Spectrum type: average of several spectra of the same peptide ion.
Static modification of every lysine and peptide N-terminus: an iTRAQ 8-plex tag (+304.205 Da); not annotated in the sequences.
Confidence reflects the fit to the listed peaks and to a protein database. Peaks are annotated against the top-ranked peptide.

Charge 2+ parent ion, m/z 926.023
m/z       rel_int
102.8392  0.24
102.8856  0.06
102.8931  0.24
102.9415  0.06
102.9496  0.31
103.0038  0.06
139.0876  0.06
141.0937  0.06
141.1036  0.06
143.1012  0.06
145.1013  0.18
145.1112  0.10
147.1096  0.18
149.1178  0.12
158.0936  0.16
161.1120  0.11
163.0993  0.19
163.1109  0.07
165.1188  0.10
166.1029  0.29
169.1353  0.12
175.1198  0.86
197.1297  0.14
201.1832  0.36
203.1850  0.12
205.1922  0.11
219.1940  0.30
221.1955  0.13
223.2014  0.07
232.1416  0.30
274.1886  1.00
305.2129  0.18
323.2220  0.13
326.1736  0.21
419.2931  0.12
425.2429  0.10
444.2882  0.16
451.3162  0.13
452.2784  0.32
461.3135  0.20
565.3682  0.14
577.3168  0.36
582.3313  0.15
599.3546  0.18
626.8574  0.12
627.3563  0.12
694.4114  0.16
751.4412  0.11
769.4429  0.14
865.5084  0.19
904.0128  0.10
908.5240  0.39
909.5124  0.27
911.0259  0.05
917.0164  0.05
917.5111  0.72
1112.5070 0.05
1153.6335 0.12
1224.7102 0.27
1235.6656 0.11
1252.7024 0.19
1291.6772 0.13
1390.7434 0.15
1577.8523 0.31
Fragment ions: y(1)-NH3 at 158.0936, y(1) at 175.1198, y(2) at 274.1886, intact tag at 305.2129, int. PVE at 326.1736, int. VPVE at 425.2429, b(1) at 461.3135, b(8)++ at 577.3168, y(5)-NH3 at 582.3313, y(5) at 599.3546, b(9)++ at 626.8574, b(9)++ 13C at 627.3563, prec-H2O++ at 917.0164, prec-NH3++ at 917.5111, b(8) at 1153.6335, a(9) at 1224.7102, b(9)-NH3 at 1235.6656, b(9) at 1252.7024, y(12) at 1291.6772, y(13) at 1390.7434, b(12) at 1577.8523
Proposed sequence: RVGGSTYQVPVEVR
P(correct): 0.90
Calculated mass: 1850.0317 Da
Protein match: Small ribosomal subunit protein uS7 (rpsG, P02359)
Protein positions: 79-92
Organism: Escherichia coli

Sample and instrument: The specimen is from Escherichia coli. Method used for fragmentation: HCD.